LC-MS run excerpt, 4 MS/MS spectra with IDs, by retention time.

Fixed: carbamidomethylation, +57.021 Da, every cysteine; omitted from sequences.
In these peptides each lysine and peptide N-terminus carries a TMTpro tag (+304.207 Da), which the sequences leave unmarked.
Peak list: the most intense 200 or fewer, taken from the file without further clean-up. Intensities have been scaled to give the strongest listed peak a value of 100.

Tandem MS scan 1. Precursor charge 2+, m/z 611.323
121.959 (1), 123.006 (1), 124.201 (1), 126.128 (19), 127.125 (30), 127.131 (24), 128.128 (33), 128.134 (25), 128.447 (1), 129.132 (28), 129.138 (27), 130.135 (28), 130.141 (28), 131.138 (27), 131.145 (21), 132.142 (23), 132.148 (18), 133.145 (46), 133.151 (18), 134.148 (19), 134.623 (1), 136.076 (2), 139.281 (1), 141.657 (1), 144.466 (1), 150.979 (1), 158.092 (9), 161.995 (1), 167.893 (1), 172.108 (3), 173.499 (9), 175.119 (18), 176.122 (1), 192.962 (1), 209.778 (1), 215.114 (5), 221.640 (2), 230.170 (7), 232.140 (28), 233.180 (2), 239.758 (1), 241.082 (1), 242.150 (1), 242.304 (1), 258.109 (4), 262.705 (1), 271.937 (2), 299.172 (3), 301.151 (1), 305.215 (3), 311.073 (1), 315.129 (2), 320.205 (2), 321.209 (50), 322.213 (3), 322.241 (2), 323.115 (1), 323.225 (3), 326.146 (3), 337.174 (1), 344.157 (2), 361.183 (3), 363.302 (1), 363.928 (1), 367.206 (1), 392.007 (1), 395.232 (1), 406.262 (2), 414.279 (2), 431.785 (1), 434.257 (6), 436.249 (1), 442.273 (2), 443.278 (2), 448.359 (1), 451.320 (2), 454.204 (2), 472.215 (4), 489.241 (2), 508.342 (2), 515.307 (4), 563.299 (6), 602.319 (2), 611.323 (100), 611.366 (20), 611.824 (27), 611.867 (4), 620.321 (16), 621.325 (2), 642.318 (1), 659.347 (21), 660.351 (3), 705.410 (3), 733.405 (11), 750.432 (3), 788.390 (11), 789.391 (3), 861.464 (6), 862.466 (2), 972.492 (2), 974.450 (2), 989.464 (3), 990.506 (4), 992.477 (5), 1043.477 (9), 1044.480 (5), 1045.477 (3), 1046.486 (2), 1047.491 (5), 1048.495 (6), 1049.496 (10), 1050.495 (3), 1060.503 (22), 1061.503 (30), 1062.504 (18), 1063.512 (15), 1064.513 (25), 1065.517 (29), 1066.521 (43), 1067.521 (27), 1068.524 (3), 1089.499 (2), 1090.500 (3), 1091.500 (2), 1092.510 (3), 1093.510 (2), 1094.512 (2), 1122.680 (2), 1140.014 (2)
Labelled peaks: y1 = 175.119 | y2 = 232.140 | y3 = 361.183 | y4 = 489.241 | y6 = 659.347 | y7 = 788.390 | b1 = 434.257 | b2 = 563.299 | b3 = 620.321 | b4 = 733.405 | b5 = 861.464 | b6 = 990.506 | y1-NH3 = 158.092 | y2-NH3 = 215.114 | y3-NH3 = 344.157 | y4-NH3 = 472.215 | y6-NH3 = 642.318 | b6-H2O = 972.492 | a1 = 406.262 | a4 = 705.410 | precursor²⁺ = 611.323 | internal GLQ = 299.172 | internal QEG = 315.129 | intact tag = 305.215 | reporter ion = 126.128 | reporter ion = 127.125 | reporter ion = 127.131 | reporter ion = 128.128 | reporter ion = 128.134 | reporter ion = 129.132 | reporter ion = 129.138 | reporter ion = 130.135 | reporter ion = 130.141 | reporter ion = 131.138 | reporter ion = 131.145 | reporter ion = 132.142 | reporter ion = 132.148 | reporter ion = 133.145 | reporter ion = 133.151 | reporter ion = 134.148 | y1 isotope = 176.122 | precursor²⁺ isotope = 611.824 | b3 isotope = 621.325 | y6 isotope = 660.351 | y7 isotope = 789.391 | b5 isotope = 862.466
Peptide candidates: {"EEGLQEGR": "firm"}
Modifications: only the fixed ones
Bond coverage: 7 of 7
Protein's organism: Rattus norvegicus
Stretches of unproven order: none

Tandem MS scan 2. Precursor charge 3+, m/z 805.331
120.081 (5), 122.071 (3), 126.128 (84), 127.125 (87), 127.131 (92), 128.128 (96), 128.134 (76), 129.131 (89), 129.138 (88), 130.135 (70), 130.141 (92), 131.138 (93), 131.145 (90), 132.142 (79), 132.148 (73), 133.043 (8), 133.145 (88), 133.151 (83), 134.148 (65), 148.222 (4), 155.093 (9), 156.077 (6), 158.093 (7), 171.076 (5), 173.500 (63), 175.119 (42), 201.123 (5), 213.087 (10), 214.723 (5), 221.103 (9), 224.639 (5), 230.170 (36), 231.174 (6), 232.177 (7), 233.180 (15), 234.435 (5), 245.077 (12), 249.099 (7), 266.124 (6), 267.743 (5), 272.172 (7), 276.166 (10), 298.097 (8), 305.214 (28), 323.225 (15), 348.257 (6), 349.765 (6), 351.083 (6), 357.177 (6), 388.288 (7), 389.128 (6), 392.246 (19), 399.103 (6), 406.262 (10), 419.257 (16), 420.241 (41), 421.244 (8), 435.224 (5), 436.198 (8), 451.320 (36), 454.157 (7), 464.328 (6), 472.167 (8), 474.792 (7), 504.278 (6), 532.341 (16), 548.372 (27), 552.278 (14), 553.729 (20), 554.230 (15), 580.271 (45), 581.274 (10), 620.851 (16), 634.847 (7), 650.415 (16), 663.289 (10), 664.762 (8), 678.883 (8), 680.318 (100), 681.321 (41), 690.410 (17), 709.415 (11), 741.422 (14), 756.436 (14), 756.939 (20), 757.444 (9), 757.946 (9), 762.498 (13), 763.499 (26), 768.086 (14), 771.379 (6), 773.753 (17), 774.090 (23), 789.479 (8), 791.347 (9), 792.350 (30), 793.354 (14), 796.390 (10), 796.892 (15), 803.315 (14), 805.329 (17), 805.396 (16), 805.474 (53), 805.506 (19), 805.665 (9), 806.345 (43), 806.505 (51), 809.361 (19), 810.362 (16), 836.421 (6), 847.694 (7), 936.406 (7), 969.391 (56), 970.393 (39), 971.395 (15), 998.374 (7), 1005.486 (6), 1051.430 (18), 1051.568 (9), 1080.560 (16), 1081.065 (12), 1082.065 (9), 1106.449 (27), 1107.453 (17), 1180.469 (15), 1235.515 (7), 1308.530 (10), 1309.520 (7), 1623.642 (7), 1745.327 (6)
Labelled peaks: y1 = 175.119 | y2 = 276.166 | y3 = 436.198 | y5 = 680.318 | y6 = 809.361 | y7 = 969.391 | y8 = 1106.449 | y8²⁺ = 553.729 | b1 = 420.241 | b2 = 580.271 | b4 = 792.350 | b6 = 936.406 | b7 = 1051.430 | b8 = 1180.469 | b9 = 1308.530 | b11²⁺ = 803.315 | y1-NH3 = 158.093 | y5-NH3 = 663.289 | y6-H2O = 791.347 | a1 = 392.246 | a2 = 552.278 | precursor³⁺ = 805.329 | internal PD = 213.087 | internal DE = 245.077 | internal QH = 266.124 | internal HC = 298.097 | internal GSDE = 389.128 | internal PDGSD = 472.167 | imm(F) = 120.081 | imm(C(cam)) = 133.043 | intact tag = 305.214 | reporter ion = 126.128 | reporter ion = 127.125 | reporter ion = 127.131 | reporter ion = 128.128 | reporter ion = 128.134 | reporter ion = 129.131 | reporter ion = 129.138 | reporter ion = 130.135 | reporter ion = 130.141 | reporter ion = 131.138 | reporter ion = 131.145 | reporter ion = 132.142 | reporter ion = 132.148 | reporter ion = 133.145 | reporter ion = 133.151 | reporter ion = 134.148 | b1 isotope = 421.244 | y8²⁺ isotope = 554.230 | b2 isotope = 581.274 | y5 isotope = 681.321 | b4 isotope = 793.354 | y6 isotope = 810.362 | y7 isotope = 970.393 | y7 2nd isotope = 971.395 | y8 isotope = 1107.453
Peptide candidates: {"DCPDGSDEQHCEPFCTR": "firm"}
Modifications: only the fixed ones
Bond coverage: 13 of 16
Protein's organism: Rattus norvegicus
Stretches of unproven order: P3-D4, G5-S6, P13-F14

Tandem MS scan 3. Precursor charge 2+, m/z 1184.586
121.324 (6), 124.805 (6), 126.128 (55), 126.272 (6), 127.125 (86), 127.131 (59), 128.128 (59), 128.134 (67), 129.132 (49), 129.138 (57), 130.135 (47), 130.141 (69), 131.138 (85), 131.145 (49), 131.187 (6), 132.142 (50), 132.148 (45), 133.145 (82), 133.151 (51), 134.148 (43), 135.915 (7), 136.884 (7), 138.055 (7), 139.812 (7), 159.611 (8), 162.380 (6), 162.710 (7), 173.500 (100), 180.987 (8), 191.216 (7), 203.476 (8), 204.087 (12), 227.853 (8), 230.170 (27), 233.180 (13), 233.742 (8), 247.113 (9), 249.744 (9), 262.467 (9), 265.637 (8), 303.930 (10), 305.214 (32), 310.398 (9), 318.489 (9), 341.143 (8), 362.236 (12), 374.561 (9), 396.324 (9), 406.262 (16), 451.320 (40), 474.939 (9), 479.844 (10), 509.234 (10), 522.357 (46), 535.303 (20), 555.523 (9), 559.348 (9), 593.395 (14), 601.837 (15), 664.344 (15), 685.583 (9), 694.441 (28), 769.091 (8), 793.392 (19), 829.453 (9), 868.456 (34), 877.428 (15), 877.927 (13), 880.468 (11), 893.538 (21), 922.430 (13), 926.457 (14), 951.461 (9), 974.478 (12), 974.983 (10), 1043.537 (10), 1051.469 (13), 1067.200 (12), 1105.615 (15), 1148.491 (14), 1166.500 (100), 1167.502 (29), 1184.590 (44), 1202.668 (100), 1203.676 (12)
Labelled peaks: y1 = 451.320 | y2 = 522.357 | y3 = 593.395 | y4 = 694.441 | y6 = 893.538 | y8 = 1105.615 | y9 = 1202.668 | y9²⁺ = 601.837 | b1 = 406.262 | b2 = 535.303 | b3 = 664.344 | b4 = 793.392 | b5 = 922.430 | b6 = 1051.469 | b7 = 1166.500 | b7-H2O = 1148.491 | precursor²⁺ = 1184.590 | internal PPDAQ = 509.234 | intact tag = 305.214 | reporter ion = 126.128 | reporter ion = 127.125 | reporter ion = 127.131 | reporter ion = 128.128 | reporter ion = 128.134 | reporter ion = 129.132 | reporter ion = 129.138 | reporter ion = 130.135 | reporter ion = 130.141 | reporter ion = 131.138 | reporter ion = 131.145 | reporter ion = 132.142 | reporter ion = 132.148 | reporter ion = 133.145 | reporter ion = 133.151 | reporter ion = 134.148 | b7 isotope = 1167.502 | y9 isotope = 1203.676
Peptide candidates: {"TEEEEEDPPDAQTAAK": "firm"}
Modifications: only the fixed ones
Bond coverage: 13 of 15
Protein's organism: Rattus norvegicus
Stretches of unproven order: P9-D10, A11-Q12

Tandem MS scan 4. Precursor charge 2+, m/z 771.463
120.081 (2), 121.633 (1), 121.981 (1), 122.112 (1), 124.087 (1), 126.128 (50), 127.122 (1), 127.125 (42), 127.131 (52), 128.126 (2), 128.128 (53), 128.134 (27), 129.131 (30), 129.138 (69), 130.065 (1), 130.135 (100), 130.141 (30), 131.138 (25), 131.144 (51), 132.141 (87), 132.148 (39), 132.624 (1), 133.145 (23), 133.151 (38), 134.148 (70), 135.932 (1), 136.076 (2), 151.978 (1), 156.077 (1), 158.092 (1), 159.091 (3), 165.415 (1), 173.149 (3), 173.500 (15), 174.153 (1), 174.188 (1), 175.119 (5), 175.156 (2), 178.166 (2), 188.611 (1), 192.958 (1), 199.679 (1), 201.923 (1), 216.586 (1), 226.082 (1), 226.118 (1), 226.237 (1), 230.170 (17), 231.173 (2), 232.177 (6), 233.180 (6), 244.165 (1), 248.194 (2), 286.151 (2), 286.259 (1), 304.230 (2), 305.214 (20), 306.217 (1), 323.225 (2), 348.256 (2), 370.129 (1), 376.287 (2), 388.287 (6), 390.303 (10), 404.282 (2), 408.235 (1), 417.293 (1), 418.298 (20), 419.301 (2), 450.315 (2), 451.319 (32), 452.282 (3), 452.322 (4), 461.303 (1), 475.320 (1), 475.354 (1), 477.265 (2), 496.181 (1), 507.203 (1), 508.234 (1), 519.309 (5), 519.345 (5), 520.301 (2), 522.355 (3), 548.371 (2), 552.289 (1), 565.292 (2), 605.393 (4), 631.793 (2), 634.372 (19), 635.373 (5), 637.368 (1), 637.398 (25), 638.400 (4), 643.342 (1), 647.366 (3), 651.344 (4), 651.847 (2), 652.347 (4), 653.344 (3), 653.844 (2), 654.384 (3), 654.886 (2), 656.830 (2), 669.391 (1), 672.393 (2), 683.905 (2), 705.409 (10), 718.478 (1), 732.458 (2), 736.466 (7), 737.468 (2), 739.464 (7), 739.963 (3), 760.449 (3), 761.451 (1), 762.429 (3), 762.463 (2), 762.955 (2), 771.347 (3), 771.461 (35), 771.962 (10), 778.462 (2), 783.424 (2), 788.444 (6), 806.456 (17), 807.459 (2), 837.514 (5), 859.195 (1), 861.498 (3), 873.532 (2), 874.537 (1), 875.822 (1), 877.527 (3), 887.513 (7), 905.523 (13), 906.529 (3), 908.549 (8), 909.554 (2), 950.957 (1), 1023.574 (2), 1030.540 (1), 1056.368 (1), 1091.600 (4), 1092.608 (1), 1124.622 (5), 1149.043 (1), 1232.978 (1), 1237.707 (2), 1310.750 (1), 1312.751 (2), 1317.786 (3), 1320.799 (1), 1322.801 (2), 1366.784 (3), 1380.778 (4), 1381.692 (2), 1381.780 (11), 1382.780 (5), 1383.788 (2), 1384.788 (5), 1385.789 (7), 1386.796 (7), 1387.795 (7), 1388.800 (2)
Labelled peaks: y1 = 451.319 | y2 = 637.398 | y3 = 736.466 | y4 = 837.514 | y5 = 908.549 | y6 = 1023.574 | y7 = 1124.622 | b1 = 418.298 | b2 = 519.345 | b3 = 634.372 | b4 = 705.409 | b5 = 806.456 | b6 = 905.523 | b7 = 1091.600 | b5-H2O = 788.444 | b6-H2O = 887.513 | a1 = 390.303 | a5 = 778.462 | a6 = 877.527 | precursor-NH3²⁺ = 762.955 | precursor²⁺ = 771.461 | imm(W) = 159.091 | intact tag = 305.214 | reporter ion = 126.128 | reporter ion = 127.122 | reporter ion = 127.125 | reporter ion = 127.131 | reporter ion = 128.126 | reporter ion = 128.128 | reporter ion = 128.134 | reporter ion = 129.131 | reporter ion = 129.138 | reporter ion = 130.135 | reporter ion = 130.141 | reporter ion = 131.138 | reporter ion = 131.144 | reporter ion = 132.141 | reporter ion = 132.148 | reporter ion = 133.145 | reporter ion = 133.151 | reporter ion = 134.148 | intact tag isotope = 306.217 | b1 isotope = 419.301 | y1 isotope = 452.322 | b3 isotope = 635.373 | y2 isotope = 638.400 | y3 isotope = 737.468 | precursor²⁺ isotope = 771.962 | b5 isotope = 807.459 | b6 isotope = 906.529 | y5 isotope = 909.554 | b7 isotope = 1092.608
Peptide candidates: {"LTDATVWK": "firm"}
Modifications: only the fixed ones
Bond coverage: 7 of 7
Protein's organism: Rattus norvegicus
Stretches of unproven order: none

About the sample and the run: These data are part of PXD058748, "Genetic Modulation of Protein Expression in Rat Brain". Taxon: Rattus norvegicus. Conditions of this sample: material: whole brain. Digestion: trypsin. Recorded with HCD fragmentation (instrument: Orbitrap Fusion).